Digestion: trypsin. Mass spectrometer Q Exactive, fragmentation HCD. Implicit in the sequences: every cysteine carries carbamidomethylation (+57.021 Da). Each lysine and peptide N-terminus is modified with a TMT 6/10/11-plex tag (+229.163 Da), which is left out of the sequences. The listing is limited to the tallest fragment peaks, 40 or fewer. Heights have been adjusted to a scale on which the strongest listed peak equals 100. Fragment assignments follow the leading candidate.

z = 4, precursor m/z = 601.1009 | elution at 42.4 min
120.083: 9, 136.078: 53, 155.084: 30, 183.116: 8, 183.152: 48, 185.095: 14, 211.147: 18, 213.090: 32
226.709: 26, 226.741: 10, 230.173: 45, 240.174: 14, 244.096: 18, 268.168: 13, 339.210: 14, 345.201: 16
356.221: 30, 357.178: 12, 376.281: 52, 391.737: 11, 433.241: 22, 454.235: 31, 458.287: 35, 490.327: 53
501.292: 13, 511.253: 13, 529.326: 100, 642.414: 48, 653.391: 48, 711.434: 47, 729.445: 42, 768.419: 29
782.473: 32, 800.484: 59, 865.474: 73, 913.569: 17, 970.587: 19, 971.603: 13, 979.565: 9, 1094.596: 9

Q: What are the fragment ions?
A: y(1) = 376.281, y(2) = 490.327, y(3) = 653.391, y(4) = 768.419, y(5) = 865.474, y(5)^2+ = 433.241, b(1) = 345.201, b(2) = 458.287, b(3) = 529.326, b(4) = 642.414, b(5) = 729.445, b(6) = 800.484, b(7) = 913.569, b(8) = 970.587, b(5)-H2O = 711.434, b(6)-H2O = 782.473, internal GP = 155.084, internal PI-CO = 183.152, internal PD-CO = 185.095, internal PI = 211.147, internal PD = 213.090, internal QD = 244.096, internal IGP = 268.168, internal PIQ = 339.210, internal IQD = 357.178, internal PIQD = 454.235, immonium Y = 136.078, intact tag = 230.173, b(8) 13C = 971.603

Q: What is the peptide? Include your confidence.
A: DIAISAIGPIQDLPDYNK
Match confidence: 99%

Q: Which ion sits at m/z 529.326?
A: The ion b(3) accounts for m/z 529.326: the first 3 residues (DIA), charge 1+.

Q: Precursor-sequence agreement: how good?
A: The calculated m/z is 601.0899, so the error is +18.2 ppm.